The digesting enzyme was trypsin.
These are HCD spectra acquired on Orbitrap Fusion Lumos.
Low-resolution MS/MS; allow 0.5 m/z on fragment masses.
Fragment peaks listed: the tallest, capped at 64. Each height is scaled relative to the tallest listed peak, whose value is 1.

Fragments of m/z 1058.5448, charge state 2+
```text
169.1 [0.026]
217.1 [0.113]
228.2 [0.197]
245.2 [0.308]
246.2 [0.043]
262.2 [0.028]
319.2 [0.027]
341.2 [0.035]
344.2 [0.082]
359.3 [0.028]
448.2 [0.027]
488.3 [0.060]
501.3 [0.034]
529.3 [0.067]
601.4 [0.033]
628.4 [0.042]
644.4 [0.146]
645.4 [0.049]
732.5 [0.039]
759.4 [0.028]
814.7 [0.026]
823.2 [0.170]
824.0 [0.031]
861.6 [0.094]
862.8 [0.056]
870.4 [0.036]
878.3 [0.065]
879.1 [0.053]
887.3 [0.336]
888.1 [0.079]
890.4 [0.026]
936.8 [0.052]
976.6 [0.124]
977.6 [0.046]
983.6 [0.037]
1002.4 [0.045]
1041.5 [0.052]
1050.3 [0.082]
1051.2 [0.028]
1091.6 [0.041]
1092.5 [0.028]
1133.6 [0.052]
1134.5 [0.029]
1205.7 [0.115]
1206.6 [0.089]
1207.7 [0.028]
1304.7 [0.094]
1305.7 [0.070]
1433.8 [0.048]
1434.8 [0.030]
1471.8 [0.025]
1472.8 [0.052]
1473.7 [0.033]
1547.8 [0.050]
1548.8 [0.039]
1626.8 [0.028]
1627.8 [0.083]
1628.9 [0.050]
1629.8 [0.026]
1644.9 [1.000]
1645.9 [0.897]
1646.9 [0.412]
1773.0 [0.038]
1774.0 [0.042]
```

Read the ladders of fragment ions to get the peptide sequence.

The precursor is at m/z 1058.5448, its charge is 2+, and its neutral mass is 2115.075 Da.

From the C-terminus, the y series, with water plus one proton (19.018) as its origin:
y2 262.2: +243.2 = perhaps D + K/Q, or E + N, or G + W, or R + S (order unknown)
y4 488.3: +226.1 = perhaps E + P, or L/I + L/I (order unknown)
y5 601.4: +113.1 = L/I
y6 732.5: +131.1 = M
y7 861.6: +129.1 = E
y8 976.6: +115.0 = D
y9 1091.6: +115.0 = D
y10 1205.7: +114.1 = N
y11 1304.7: +99.0 = V
y12 1433.8: +129.1 = E
y13 1547.8: +114.0 = N
y14 1644.9: +97.1 = P
y15 1773.0: +128.1 = K/Q
From: last y ion; to: whole peptide (MH+); difference: 343.1 = a gap, left open

With a proton (1.007) as the starting point, the b ladder from the N-terminus reads:
b2 245.2: +244.2 = perhaps D + E, or F + P, or L/I + M, or M(+15.99) + P (order unknown)
b3 344.2: +99.0 = V

Putting the steps together: <244.2>V(K/Q)PNEVNDDEML<226.1><243.2>. This is not a full sequence. Leu and Ile weigh the same, so both are written L.

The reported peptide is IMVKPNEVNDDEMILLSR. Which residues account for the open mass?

The gap of 244.2 is IM, calculated 244.125.
The gap of 226.1 is LL, calculated 226.168.
The gap of 243.2 is SR, calculated 243.133.
Its calculated mass is 2115.070 Da, and the precursor gives 2115.075.

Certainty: 99%
Ion assignments: y2 = 262.2 | y4 = 488.3 | y5 = 601.4 | y6 = 732.5 | y7 = 861.6 | y8 = 976.6 | y9 = 1091.6 | y10 = 1205.7 | y11 = 1304.7 | y12 = 1433.8 | y13 = 1547.8 | y14 = 1644.9 | y14^2+ = 823.2 | y15 = 1773.0 | y15^2+ = 887.3 | b2 = 245.2 | b3 = 344.2 | b11^2+ = 628.4 | y14-18 = 1626.8 | y14-17 = 1627.8 | b2-17 = 228.2 | a2 = 217.1 | y8 13C = 977.6 | y9 13C = 1092.5 | y10 13C = 1206.6 | y11 13C = 1305.7 | y12 13C = 1434.8 | y13 13C = 1548.8 | y14 13C = 1645.9 | y15 13C = 1774.0